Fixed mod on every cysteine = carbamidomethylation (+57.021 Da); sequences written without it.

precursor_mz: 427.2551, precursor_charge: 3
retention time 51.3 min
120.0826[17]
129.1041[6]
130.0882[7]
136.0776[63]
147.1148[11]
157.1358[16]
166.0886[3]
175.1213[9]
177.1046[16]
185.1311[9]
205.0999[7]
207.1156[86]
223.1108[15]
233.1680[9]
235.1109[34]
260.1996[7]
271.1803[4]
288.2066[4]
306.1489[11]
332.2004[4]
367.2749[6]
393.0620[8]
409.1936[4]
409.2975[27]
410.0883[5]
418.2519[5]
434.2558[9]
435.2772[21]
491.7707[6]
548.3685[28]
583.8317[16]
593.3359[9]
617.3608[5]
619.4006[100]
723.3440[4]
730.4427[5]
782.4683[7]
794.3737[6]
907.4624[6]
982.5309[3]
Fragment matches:
583.8317  y10++
157.1358  a2
147.1148  y1
434.2558  y7++
185.1311  b2
260.1996  y2
130.0882  y1-NH3
491.7707  y8++
907.4624  b8
129.1041  y1-H2O
617.3608  y5
730.4427  y6
332.2004  b6++
982.5309  y8
Likeliest peptide: IALDHIDEIIK (0.90)
Modifications: none; Molecular formula: C58H98N14O18; Monoisotopic mass: 1278.7184 Da; Share of listed intensity explained: 18%; Bond coverage: 9 of 10; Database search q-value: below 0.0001; Observed mass: 1278.743 Da

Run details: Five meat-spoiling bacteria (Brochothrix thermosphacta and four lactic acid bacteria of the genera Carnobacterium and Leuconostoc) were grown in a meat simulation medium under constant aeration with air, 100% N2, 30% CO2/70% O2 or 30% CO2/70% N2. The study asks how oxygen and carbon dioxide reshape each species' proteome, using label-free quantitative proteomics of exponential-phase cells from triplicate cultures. The sample: material: bacterial cells; medium: meat simulation medium; time: exponential growth phase. The peptides come from proteins digested with trypsin. Precursors were fragmented using HCD; instrument: Q Exactive HF-X.